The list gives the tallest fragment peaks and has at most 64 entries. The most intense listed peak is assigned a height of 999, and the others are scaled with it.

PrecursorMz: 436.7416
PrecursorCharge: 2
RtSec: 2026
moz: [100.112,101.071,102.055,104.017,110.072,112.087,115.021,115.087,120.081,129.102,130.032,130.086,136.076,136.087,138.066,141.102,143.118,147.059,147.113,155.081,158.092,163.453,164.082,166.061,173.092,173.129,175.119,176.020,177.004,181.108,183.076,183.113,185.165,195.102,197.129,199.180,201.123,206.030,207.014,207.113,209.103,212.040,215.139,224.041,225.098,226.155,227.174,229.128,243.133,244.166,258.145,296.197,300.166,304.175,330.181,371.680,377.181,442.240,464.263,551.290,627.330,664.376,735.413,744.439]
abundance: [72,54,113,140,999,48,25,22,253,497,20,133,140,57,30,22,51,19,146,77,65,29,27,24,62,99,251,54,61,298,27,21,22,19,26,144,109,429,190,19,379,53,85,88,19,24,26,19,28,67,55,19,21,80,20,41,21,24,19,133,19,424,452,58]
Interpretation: HALSFAAR
Chance of being right: 0.99
Precursor mass error: +2.5 ppm
Intensity explained: 53%
Measured neutral mass: 871.469 Da
Stretches of unproven order: F5-A6
Labelled peaks: H immonium = 110.072, R-NH3 immonium = 112.087, F immonium = 120.081, y(1)-NH3 = 158.092, int. LS-CO = 173.129, y(1) = 175.119, a(2) = 181.108, int. LS-H2O = 183.113, int. LS = 201.123, b(2) = 209.103, y(2)-NH3 = 229.128, y(3)-NH3 = 300.166, b(3)-H2O = 304.175, int. SFAA = 377.181, y(4) = 464.263, y(5) = 551.290, b(6) = 627.330, y(6) = 664.376, y(7) = 735.413

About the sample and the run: The sample was taken from Sus scrofa domesticus. The sample: strain: primary endometrial cells; material: extracellular vesicles from cell culture medium; medium: DMEM without fetal bovine serum. Protease for the digest: trypsin. For these measurements the instrument was Q Exactive.